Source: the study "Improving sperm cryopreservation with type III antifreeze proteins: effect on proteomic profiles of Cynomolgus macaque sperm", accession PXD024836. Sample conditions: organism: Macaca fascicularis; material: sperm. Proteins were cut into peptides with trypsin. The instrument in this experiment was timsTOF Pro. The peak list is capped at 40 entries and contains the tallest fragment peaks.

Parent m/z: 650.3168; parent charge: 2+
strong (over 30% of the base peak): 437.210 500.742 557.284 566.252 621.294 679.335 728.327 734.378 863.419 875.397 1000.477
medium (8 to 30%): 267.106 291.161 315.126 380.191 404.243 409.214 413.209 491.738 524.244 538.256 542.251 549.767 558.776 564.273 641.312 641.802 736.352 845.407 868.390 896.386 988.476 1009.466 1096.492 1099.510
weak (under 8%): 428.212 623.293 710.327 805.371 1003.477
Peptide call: GEIHEIGC[Carbamidomethyl]LSGK
Posterior probability: 0.99
Modified residues: carbamidomethylation on C8 | Error: -7.6 ppm | Bond coverage: 9 of 11 | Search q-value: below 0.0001 | Cleavage: one end was not made by the enzyme | Order not fixed by the main ion series: G1-E2, G11-K12
Peak annotations: 291.161 [y3], 404.243 [y4], 564.273 [y5], 621.294 [y6], 734.378 [y7], 863.419 [y8], 1000.477 [y9], 500.742 [y9++], 557.284 [y10++], 437.210 [b4], 566.252 [b5], 679.335 [b6], 736.352 [b7], 896.386 [b8], 1009.466 [b9], 1096.492 [b10], 845.407 [y8-H2O], 491.738 [y9-H2O++], 409.214 [a4], 538.256 [a5], 868.390 [a8], 641.312 [precursor-H2O++], 641.802 [precursor-NH3++], 267.106 [int HE], 380.191 [int EIH]